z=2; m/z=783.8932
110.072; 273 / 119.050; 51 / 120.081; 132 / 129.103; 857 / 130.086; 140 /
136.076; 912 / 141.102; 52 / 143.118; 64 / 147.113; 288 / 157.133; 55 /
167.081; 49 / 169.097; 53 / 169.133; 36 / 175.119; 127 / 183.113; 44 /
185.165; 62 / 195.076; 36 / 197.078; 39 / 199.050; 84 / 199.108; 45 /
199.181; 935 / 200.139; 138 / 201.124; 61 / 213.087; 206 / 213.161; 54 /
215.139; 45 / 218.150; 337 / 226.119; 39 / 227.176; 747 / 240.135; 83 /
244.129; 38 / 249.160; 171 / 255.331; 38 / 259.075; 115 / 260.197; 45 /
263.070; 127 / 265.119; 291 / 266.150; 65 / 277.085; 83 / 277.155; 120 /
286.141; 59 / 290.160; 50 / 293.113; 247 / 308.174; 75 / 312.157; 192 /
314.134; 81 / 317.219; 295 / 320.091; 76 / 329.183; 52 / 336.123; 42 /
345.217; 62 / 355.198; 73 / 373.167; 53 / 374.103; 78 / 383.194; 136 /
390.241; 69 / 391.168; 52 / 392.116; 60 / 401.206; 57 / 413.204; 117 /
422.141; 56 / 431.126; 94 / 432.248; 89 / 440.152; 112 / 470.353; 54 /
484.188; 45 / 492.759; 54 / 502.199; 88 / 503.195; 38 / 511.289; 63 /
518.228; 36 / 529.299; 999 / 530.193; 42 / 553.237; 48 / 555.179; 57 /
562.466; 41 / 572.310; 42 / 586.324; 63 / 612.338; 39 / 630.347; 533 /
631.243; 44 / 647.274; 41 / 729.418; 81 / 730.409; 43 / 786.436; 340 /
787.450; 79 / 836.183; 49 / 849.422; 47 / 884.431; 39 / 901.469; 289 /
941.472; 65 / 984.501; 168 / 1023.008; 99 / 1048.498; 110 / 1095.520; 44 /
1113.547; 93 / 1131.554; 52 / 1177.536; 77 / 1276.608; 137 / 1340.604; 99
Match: ILYEM[+15.9949]DGVTPDVAK (prob. 99%)
Modifications: oxidation on M5
Calculated mass: 1565.7647 Da
Precursor error: +4.6 ppm
Bonds covered: 12 of 13
Taxon: Nitrospira moscoviensis
Residues whose order the peaks leave open: none
Fragment ions:
147.11 → y1
218.15 → y2
317.22 → y3
432.25 → y4
529.30 → y5
630.35 → y6
729.42 → y7
786.44 → y8
901.47 → y9
1048.50 → y10
1177.54 → y11
1340.60 → y12
227.18 → b2
390.24 → b3
129.10 → y1-H2O
130.09 → y1-NH3
200.14 → y2-H2O
201.12 → y2-NH3
511.29 → y5-H2O
612.34 → y6-H2O
884.43 → y9-NH3
984.50 → y10-CH4SO
1113.55 → y11-CH4SO
1276.61 → y12-CH4SO
199.18 → a2
199.11 → internal TP
213.09 → internal PD
249.16 → internal LY-CO
259.08 → internal EM[+15.9949]-H2O
263.07 → internal M[+15.9949]D
265.12 → internal YE-CO
277.09 → internal EM[+15.9949]
277.16 → internal LY
286.14 → internal DVA
293.11 → internal YE
312.16 → internal PDV
314.13 → internal TPD
320.09 → internal M[+15.9949]DG
355.20 → internal GVTP
374.10 → internal EM[+15.9949]D-H2O
383.19 → internal PDVA
392.12 → internal EM[+15.9949]D
413.20 → internal VTPD
422.14 → internal YEM[+15.9949]-H2O
440.15 → internal YEM[+15.9949]
553.24 → internal LYEM[+15.9949]
555.18 → internal YEM[+15.9949]D
136.08 → Imm-Y

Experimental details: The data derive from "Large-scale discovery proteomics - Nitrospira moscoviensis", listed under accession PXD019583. The material is from Nitrospira moscoviensis. Digestion protease: trypsin. Instrument used: Q Exactive.